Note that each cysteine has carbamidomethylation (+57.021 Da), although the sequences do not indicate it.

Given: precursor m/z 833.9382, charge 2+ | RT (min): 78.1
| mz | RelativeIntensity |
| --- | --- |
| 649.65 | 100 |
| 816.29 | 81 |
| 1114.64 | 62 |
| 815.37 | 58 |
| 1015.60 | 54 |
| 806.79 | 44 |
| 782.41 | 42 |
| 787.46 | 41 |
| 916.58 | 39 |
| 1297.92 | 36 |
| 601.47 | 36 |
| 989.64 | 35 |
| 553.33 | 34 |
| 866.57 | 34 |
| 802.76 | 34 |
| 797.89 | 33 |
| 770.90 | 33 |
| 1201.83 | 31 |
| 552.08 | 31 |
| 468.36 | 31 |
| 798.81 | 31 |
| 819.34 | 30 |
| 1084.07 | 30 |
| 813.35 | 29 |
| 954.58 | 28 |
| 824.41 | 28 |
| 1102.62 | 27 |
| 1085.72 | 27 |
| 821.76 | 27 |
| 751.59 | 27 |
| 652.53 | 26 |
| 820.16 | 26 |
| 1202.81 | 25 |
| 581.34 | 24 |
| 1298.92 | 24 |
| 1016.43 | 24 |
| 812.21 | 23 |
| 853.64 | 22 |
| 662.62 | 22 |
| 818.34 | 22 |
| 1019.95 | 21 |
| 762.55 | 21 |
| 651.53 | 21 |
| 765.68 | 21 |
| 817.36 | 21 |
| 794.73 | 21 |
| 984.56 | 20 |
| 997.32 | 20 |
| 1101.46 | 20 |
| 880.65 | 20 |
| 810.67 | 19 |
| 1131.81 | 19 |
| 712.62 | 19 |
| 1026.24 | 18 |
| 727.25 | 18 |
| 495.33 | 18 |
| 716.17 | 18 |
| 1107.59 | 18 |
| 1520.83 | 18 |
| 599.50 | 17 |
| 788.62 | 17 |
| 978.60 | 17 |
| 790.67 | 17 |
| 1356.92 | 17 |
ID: [Delta:H(2)C(2)]-QGVEIVVESTGFFTK
Estimated confidence: 90%
Modifications: an acetaldehyde adduct on the N-terminus
Intensity explained: 23%
Backbone bonds with an ion: 6 of 14
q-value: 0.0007
Source protein: Glyceraldehyde-3-phosphate dehydrogenase 1 (gapA, P09124)
Protein positions: 88-102
Organism: Bacillus subtilis
Measured neutral mass: 1665.862 Da
Fragment assignments:
| m/z | ion |
|---|---|
| 1114.64 | y10 |
| 1015.60 | y9 |
| 787.46 | y7 |
| 916.58 | y8 |
| 553.33 | b5 |
| 751.59 | b7 |
| 652.53 | b6 |
| 581.34 | y5-H2O |
| 1016.43 | y9 13C |
| 880.65 | b8 |
| 1107.59 | b11-H2O |
| 1520.83 | b14 |
| 599.50 | y5 |
| 788.62 | y7 13C |

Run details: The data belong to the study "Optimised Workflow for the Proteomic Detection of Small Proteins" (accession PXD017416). The biological source of the sample is Bacillus subtilis subsp. subtilis str. 168. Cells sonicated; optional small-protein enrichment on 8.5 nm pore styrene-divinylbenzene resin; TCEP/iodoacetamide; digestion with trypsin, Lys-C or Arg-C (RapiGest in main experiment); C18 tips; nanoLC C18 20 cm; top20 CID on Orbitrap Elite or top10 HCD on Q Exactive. Sample details: strain: 168 trp+; material: cells (intracellular proteins); extract: Lys-C digest; method: LTQ Orbitrap Elite, CID. Digestion enzyme: trypsin. Acquired with CID fragmentation. The fragment scans are low resolution (about ±0.5 m/z).